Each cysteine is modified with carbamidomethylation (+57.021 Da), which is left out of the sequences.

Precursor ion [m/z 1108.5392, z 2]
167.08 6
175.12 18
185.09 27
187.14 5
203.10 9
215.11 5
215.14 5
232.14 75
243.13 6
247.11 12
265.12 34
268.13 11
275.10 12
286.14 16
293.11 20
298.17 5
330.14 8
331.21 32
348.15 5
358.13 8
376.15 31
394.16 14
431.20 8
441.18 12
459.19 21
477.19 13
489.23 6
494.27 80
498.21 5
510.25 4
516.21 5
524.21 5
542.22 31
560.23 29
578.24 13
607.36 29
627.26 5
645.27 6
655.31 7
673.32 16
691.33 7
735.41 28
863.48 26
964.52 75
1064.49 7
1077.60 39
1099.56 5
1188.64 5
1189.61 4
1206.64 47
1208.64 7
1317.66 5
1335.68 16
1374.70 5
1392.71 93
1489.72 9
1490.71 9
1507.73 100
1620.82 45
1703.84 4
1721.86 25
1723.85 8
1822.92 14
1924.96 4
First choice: EYTTTLDGEEITQQIYVGR
Posterior probability: 99%
Other possibilities: none close
Modifications: none; Elemental formula: C96H150N24O36; Precursor mass error: -0.3 ppm; Matched intensity: 80%; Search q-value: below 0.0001; From protein: Polyadenylate-binding protein (PHATRDRAFT_23959, B7GDQ3); Residues: 280-298; Organism: Phaeodactylum tricornutum; Measured neutral mass: 2215.064 Da; Stretches of unproven order: E1-Y2
Fragment ions: {"175.12": "y1", "232.14": "y2", "331.21": "y3", "494.27": "y4", "607.36": "y5", "735.41": "y6", "863.48": "y7", "964.52": "y8", "1077.60": "y9", "1206.64": "y10", "1335.68": "y11", "1392.71": "y12", "1507.73": "y13", "1620.82": "y14", "1721.86": "y15", "1822.92": "y16", "293.11": "b2", "394.16": "b3", "215.11": "y2-NH3", "1188.64": "y10-H2O", "1189.61": "y10-NH3", "1317.66": "y11-H2O", "1374.70": "y12-H2O", "1489.72": "y13-H2O", "1490.71": "y13-NH3", "1703.84": "y15-H2O", "275.10": "b2-H2O", "376.15": "b3-H2O", "477.19": "b4-H2O", "578.24": "b5-H2O", "691.33": "b6-H2O", "265.12": "a2", "185.09": "internal TT-H2O", "187.14": "internal TL-CO", "203.10": "internal TT", "215.14": "internal TL", "243.13": "internal EI", "286.14": "internal LDG"}

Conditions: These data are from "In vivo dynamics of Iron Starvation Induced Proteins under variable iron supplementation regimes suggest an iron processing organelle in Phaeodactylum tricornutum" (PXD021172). Sample origin: Phaeodactylum tricornutum. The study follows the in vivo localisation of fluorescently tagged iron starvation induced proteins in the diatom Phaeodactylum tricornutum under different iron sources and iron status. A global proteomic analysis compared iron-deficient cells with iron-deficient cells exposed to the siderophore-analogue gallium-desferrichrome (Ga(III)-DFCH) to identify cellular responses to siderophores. Recorded for this sample: material: cells. For digestion, trypsin was used. MS/MS acquired on Q Exactive Plus.